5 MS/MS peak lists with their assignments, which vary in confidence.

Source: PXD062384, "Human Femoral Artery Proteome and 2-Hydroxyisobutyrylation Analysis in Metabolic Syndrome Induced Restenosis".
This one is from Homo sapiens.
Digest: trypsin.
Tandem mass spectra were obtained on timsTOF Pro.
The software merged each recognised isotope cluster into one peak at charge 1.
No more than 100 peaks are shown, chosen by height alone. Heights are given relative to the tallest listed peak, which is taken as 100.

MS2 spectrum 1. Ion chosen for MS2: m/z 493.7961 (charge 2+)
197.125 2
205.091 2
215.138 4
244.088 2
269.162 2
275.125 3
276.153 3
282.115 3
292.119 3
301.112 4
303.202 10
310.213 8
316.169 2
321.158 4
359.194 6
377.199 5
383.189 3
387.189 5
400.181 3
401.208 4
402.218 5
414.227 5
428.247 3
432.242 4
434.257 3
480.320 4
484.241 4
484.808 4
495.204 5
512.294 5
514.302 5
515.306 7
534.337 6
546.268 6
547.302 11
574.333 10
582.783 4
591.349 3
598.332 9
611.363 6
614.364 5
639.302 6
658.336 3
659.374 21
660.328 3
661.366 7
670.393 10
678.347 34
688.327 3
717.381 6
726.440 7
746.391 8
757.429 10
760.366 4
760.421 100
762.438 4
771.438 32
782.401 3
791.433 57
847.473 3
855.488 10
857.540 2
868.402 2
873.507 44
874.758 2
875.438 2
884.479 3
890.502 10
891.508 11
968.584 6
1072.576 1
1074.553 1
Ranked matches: no confident match

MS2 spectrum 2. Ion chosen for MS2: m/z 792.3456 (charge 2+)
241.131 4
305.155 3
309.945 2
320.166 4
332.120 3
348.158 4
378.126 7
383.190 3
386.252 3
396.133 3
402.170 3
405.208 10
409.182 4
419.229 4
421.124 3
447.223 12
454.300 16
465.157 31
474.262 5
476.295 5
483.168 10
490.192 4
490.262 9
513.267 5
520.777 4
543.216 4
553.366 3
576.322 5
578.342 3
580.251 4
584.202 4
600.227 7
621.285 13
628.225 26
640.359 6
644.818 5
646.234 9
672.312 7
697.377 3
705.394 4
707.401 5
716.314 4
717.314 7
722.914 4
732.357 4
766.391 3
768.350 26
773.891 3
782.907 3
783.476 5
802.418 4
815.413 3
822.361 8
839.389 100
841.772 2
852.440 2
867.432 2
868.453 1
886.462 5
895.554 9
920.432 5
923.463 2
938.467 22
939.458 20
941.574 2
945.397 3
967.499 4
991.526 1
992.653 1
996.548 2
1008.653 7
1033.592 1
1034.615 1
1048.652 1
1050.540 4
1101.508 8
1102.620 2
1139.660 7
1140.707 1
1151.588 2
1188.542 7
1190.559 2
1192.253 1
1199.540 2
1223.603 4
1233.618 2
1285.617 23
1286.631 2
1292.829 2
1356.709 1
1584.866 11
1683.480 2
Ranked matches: unidentified

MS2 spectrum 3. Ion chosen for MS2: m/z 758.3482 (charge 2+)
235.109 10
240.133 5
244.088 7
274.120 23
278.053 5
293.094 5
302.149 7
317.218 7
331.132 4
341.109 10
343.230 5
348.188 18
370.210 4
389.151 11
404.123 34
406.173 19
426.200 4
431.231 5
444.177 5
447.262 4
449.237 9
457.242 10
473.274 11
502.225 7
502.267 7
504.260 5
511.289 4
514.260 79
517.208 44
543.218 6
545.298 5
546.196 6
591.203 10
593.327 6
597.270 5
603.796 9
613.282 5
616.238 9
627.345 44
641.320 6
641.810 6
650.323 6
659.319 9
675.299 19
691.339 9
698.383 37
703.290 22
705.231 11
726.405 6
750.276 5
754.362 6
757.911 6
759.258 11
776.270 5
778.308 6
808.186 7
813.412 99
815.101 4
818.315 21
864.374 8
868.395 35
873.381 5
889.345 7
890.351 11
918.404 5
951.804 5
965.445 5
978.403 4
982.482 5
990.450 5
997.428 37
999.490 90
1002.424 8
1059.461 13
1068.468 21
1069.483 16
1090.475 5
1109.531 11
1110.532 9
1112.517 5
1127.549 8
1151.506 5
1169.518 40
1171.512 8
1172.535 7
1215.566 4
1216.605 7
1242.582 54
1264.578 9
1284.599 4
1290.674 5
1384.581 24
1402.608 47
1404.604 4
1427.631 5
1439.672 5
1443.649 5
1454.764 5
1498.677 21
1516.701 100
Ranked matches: unidentified

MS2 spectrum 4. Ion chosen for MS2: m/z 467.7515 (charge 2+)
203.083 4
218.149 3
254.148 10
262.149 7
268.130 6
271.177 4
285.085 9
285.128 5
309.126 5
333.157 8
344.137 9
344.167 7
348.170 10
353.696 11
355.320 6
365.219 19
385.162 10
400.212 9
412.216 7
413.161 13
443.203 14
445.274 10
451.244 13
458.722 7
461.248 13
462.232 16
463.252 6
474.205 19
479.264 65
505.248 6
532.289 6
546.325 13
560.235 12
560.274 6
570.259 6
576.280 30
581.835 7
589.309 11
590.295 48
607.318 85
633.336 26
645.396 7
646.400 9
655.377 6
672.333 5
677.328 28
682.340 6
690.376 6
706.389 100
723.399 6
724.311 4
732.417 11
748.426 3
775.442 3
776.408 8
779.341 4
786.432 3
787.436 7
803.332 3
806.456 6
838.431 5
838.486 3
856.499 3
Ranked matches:
  EVVQNFAK, highly likely
Mods: none | Monoisotopic mass: 933.4920 Da | Species: Homo sapiens
What each peak is: 218.149 = y2; 333.157 = internal-NFA; 353.696 = y6^2; 365.219 = y3; 461.248 = y4-H2O; 462.232 = y4-NH3; 479.264 = y4; 590.295 = y5-NH3; 607.318 = y5; 706.389 = y6

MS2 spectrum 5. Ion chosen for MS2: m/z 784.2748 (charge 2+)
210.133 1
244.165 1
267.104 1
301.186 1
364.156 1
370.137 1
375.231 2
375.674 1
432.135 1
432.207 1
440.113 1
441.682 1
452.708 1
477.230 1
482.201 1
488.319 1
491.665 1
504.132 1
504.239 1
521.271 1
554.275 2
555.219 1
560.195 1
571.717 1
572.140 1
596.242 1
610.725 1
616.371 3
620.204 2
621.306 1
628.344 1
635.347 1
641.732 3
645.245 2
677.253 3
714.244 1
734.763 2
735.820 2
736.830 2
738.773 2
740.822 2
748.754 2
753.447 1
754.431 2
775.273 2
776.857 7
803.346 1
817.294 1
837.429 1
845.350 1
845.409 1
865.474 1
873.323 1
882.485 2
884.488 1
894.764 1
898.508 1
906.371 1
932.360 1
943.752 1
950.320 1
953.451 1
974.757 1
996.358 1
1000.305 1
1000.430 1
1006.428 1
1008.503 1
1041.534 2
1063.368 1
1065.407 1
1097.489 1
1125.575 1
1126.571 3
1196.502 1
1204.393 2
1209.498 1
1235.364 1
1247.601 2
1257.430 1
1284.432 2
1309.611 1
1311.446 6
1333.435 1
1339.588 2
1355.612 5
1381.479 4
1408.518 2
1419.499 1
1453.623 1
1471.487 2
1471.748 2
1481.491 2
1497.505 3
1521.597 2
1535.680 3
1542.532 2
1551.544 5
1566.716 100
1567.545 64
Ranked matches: none found